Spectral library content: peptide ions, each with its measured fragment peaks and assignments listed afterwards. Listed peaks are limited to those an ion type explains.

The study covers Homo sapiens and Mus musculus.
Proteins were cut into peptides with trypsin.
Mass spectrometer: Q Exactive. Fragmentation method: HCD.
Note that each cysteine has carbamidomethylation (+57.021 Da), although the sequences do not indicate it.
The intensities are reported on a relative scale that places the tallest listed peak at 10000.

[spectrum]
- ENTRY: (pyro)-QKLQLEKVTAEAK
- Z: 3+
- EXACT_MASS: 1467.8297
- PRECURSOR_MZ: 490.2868
Ion m/z	Abundance	Annotation
875.486	600	y8
746.449	659	y7
723.402	583	b6
618.349	2114	y6
615.357	739	y11++
601.323	388	y6-NH3
594.366	610	b5
550.309	853	y10-NH3++
549.815	573	y10-H2O++
519.279	3438	y5
494.786	504	y9++
464.255	749	b4-NH3
429.237	457	y8-H2O++
418.231	904	y4
373.725	391	y7++
373.173	376	int TAEA
353.219	1390	b3
335.209	911	b3-H2O
329.185	544	y3-H2O
302.135	487	int TAE
240.135	2698	b2
222.124	807	b2-H2O
218.150	3525	y2
201.124	411	y2-NH3
200.139	580	y2-H2O
147.113	2195	y1
130.087	1611	y1-NH3
129.103	10000	y1-H2O
102.056	1302	E immonium
Confidence: secure, 99%